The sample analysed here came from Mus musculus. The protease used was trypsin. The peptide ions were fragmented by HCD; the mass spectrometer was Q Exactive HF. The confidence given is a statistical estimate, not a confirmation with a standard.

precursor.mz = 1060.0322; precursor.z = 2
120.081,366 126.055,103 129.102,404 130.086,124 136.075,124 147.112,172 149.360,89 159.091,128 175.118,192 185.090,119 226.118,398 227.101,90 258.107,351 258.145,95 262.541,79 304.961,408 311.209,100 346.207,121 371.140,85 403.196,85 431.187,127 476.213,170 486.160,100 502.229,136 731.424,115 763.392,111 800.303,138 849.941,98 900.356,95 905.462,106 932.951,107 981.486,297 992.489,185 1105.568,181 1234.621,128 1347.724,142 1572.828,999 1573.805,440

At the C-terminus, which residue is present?
It is lysine (K).

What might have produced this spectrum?
AGEFAAPGALELSAATASASQAK
Certainty: secure

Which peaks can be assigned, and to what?
147.112 = y1; 346.207 = y3; 763.392 = y8; 905.462 = y10; 992.489 = y11; 1234.621 = y13; 1572.828 = y17; 258.107 = b3; 476.213 = b5; 129.102 = y1-H2O; 130.086 = y1-NH3; 226.118 = internal APG; 120.081 = F immonium

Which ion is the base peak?
At m/z 1572.828: y17, corresponding to the last 17 residues (PGALELSAATASASQAK), charge 1+.

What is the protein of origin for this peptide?
DDB1- and CUL4-associated factor 10 (Dcaf10, A2AKB9), residues 72 to 94.

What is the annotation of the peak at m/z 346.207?
m/z 346.207 corresponds to y3, i.e. the last 3 residues (QAK), charge 1+.